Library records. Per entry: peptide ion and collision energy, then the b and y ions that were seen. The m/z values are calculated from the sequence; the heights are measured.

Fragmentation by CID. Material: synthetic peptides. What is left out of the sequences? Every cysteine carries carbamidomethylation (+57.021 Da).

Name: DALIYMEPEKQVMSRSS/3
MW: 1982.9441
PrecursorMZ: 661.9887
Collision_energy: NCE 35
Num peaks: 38
187.071 6 b2
193.082 2 y2
284.131 11 y5++
300.155 161 b3
333.666 7 y6++
349.183 22 y3
397.695 9 y7++
413.239 142 b4
436.215 91 y4
461.742 12 y8++
526.264 13 y9++
567.255 373 y5
574.790 59 y10++
576.303 58 b5
595.792 62 b10++
639.311 58 y11++
666.324 39 y6
704.832 168 y12++
707.343 42 b6
709.355 410 b12++
774.875 89 b13++
786.363 999 y13++
794.383 30 y7
818.391 73 b14++
836.386 47 b7
842.905 605 y14++
896.442 138 b15++
899.447 144 y15++
922.477 7 y8
933.439 7 b8
939.958 88 b16++
1051.520 2 y9
1062.481 11 b9
1148.573 1 y10
1190.576 9 b10
1318.635 40 b11
1408.656 1 y12
1417.703 8 b12

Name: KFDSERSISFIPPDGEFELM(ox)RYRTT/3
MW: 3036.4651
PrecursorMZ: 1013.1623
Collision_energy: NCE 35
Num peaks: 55
348.693 6 y5++
377.214 12 y3
382.190 6 b6++
391.198 15 b3
478.753 54 y7++
482.248 6 b8++
540.278 41 y4
543.274 8 y8++
599.299 35 b10++
607.272 26 b5
616.808 98 y9++
655.841 78 b11++
681.330 12 y10++
696.379 13 y5
704.367 26 b12++
709.840 999 y11++
752.893 13 b13++
763.373 45 b6
767.354 35 y12++
810.407 57 b14++
838.918 27 b15++
843.414 37 y6
850.405 34 b7
864.406 172 y14++
903.439 81 b16++
956.498 59 y7
963.489 72 b8
1037.999 16 y17++
1041.494 17 b18++
1050.521 17 b9
1085.541 8 y8
1094.541 18 y18++
1098.036 30 b19++
1138.057 18 y19++
1171.554 103 b20++
1197.590 41 b10
1232.609 16 y9
1249.605 27 b21++
1280.629 11 y21++
1310.674 219 b11
1324.145 6 y22++
1331.136 12 b22++
1381.658 3 y23++
1407.727 11 b12
1418.673 9 y11
1459.711 6 b24++
1504.779 9 b13
1533.700 3 y12
1619.806 388 b14
1630.753 3 y13
1676.828 2 b15
1727.806 2 y14
1805.870 21 b16
1840.890 1 y15
1952.939 1 b17

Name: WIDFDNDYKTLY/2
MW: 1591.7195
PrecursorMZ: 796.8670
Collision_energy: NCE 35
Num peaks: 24
295.165 130 y2
300.171 276 b2
396.213 74 y3
415.198 231 b3
516.238 18 y8++
524.308 287 y4
562.266 115 b4
599.264 55 b9++
647.285 43 y10++
649.788 418 b10++
677.293 233 b5
687.371 291 y5
706.330 525 b11++
802.398 14 y6
906.363 281 b7
916.441 260 y7
1031.468 290 y8
1069.426 290 b8
1178.536 295 y9
1197.521 372 b9
1293.563 999 y10
1298.569 404 b10
1406.647 27 y11
1411.653 185 b11

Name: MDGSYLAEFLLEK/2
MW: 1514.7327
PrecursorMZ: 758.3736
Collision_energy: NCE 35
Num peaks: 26
247.075 50 b2
276.155 58 y2
304.096 30 b3
389.239 174 y3
391.128 58 b4
425.239 2 y7++
502.324 145 y4
554.192 72 b5
563.313 7 y9++
635.340 18 y11++
649.392 438 y5
667.276 220 b6
692.853 31 y12++
738.313 103 b7
778.435 433 y6
849.472 999 y7
867.355 89 b8
962.556 683 y8
1014.424 77 b9
1125.619 433 y9
1127.508 173 b10
1212.651 65 y10
1240.592 93 b11
1269.672 236 y11
1369.634 89 b12
1384.699 75 y12

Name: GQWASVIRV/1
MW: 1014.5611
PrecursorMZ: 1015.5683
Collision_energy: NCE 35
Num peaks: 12
372.167 70 b3
387.271 52 y3
443.204 91 b4
486.340 53 y4
530.236 88 b5
573.372 70 y5
629.304 180 b6
644.409 58 y6
742.388 121 b7
830.488 119 y7
898.489 999 b8
958.547 28 y8